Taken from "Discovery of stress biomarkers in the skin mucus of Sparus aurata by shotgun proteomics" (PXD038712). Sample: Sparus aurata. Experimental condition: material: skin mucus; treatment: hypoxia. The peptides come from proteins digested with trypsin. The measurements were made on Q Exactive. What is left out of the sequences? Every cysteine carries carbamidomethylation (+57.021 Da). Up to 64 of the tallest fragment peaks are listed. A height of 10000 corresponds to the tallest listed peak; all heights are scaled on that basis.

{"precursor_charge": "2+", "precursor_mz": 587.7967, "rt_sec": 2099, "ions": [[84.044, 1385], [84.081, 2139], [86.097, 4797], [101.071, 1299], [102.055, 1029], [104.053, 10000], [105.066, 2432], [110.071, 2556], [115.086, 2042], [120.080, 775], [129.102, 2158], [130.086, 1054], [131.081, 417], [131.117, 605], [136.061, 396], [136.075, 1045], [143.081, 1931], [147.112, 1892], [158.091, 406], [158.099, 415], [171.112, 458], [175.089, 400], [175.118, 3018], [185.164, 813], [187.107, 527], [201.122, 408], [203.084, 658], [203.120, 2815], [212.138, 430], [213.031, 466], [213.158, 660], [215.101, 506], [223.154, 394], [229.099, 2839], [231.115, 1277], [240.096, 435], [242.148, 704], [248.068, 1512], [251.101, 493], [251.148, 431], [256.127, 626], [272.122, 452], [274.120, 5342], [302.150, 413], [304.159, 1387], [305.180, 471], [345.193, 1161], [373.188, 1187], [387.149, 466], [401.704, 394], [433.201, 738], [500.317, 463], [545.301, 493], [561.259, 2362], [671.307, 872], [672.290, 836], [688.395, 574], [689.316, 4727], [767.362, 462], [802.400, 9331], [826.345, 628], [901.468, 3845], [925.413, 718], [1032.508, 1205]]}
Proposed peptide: AAMVLQQEER
Certainty: 99%
Other possibilities: n/a
PTMs: none | Precursor mass error: -2.0 ppm | Intensity explained: 69% | Cleavages seen: 8 of 9 | Protein: Splicing factor 3b, subunit 2 (SF3B2, A0A671VAC5) | Protein positions: 140-149 | Measured neutral mass: 1173.579 Da
Peak labels: Imm-E-H2O 84.044 | Imm-L/I 86.097 | Imm-Q 101.071 | Imm-E 102.055 | Imm-M 104.053 | a2 115.086 | b2 143.081 | y1-NH3 158.091 | AM-CO internal 175.089 | y1 175.118 | VL-CO internal 185.164 | AM internal 203.084 | MV-CO internal 203.120 | VL internal 213.158 | MV internal 231.115 | LQ internal 242.148 | b3 274.120 | AMV internal 302.150 | y2 304.159 | a4 345.193 | b4 373.188 | QEE internal 387.149 | y6++ 401.704 | y3 433.201 | y4 561.259 | y5-H2O 671.307 | y5-NH3 672.290 | y5 689.316 | y6 802.400 | y7 901.468 | y8 1032.508